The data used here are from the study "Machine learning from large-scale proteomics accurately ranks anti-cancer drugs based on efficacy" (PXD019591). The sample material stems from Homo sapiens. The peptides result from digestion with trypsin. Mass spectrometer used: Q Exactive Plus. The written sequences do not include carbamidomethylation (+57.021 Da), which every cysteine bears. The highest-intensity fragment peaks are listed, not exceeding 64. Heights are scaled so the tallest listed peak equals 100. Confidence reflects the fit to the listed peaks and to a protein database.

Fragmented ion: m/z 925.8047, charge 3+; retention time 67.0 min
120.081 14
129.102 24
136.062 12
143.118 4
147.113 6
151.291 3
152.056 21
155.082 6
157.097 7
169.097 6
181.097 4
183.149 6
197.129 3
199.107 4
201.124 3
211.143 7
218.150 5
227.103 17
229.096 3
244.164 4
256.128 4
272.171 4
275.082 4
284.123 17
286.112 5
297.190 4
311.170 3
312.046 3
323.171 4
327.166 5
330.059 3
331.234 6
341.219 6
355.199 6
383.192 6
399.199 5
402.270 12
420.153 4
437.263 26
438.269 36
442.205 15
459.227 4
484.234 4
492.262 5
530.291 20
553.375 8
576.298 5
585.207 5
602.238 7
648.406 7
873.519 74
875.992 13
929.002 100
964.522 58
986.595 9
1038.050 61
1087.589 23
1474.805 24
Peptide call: [Carbamyl]-LGNNCVFAPADVTSEKDVQTALALAK
Probability correct: 35%
Measured neutral mass: 2774.392 Da
Fragment matches: 120.081 F immonium | 129.102 a1 | 147.113 y1 | 157.097 b1 | 169.097 int(AP) | 201.124 y2-NH3 | 218.150 y2 | 275.082 int(NC) | 284.123 int(PAD) | 286.112 int(GNN) | 331.234 y3 | 383.192 int(PADV) | 402.270 y4 | 442.205 b4 | 585.207 b5-NH3 | 602.238 b5 | 929.002 y18 2+ | 964.522 y19 2+ | 1038.050 y20 2+ | 1087.589 y21 2+ | 1474.805 y14